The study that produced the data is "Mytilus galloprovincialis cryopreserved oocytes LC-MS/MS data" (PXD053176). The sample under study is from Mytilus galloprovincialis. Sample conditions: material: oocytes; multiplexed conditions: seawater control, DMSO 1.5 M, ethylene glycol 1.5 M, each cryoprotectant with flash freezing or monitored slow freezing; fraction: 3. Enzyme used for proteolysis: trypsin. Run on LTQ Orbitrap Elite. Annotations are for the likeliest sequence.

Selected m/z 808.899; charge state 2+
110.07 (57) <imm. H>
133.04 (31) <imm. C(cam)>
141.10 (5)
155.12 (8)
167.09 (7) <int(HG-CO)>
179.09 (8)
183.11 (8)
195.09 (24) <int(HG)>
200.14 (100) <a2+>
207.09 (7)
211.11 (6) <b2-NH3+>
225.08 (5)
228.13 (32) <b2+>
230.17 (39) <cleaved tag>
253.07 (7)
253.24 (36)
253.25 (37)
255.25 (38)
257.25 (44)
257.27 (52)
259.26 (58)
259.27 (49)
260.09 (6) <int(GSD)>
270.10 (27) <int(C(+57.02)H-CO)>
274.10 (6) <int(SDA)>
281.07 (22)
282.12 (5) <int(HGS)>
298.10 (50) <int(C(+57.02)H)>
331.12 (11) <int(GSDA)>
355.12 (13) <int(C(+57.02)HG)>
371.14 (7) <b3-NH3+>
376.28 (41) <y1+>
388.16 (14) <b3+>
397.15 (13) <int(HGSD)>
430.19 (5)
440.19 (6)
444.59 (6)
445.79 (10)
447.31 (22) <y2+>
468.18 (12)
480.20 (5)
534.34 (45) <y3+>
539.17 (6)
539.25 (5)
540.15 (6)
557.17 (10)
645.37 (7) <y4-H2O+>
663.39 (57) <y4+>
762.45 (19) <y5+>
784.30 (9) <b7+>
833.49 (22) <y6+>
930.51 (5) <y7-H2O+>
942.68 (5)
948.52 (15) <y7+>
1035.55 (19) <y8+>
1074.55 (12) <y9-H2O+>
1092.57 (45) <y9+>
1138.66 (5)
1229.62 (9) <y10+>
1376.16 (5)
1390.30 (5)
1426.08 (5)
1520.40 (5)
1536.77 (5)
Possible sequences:
  NIC(+57.02)HGSDAVESAK(+229.16)	0.99
Calculated mass: 1615.7827 Da; Bonds covered: 11 of 12; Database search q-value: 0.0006; From protein: Nucleoside diphosphate kinase (MGAL_10B040864, A0A8B6EKU7); Position in protein: 129-141; Taxon: Mytilus galloprovincialis; Order taken from the database: N1-I2